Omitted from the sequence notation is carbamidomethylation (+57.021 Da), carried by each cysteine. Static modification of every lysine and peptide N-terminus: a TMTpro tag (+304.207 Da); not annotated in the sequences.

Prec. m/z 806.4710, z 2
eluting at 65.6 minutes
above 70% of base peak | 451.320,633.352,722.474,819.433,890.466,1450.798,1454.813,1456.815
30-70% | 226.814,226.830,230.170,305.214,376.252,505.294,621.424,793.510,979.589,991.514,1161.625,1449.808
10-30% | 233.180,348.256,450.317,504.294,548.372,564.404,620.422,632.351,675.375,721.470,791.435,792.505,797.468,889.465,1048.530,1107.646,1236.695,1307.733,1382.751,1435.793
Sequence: AEQWATGLK
Est. probability: 99%
Modified residues: only the fixed ones
Chemical formula: C61[13C]14H120N14[15N]4O20
Calculated monoisotopic mass: 1610.9277 Da
Precursor error: -0.2 ppm
Share of listed intensity explained: 61%
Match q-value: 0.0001
Residues the ladder does not order: none
Assigned peaks:
tag ion 305.214
a1+ 348.256
b1+ 376.252
y1+ 451.320
b2+ 505.294
y2+ 564.404
y3+ 621.424
b3+ 633.352
y4+ 722.474
a4+ 791.435
y5+ 793.510
precursor-H2O++ 797.468
b4+ 819.433
b5+ 890.466
y6+ 979.589
b6+ 991.514
b7+ 1048.530
y7+ 1107.646
b8+ 1161.625
y8+ 1236.695

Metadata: The protease here was trypsin. The spectra were recorded on Orbitrap Fusion Lumos.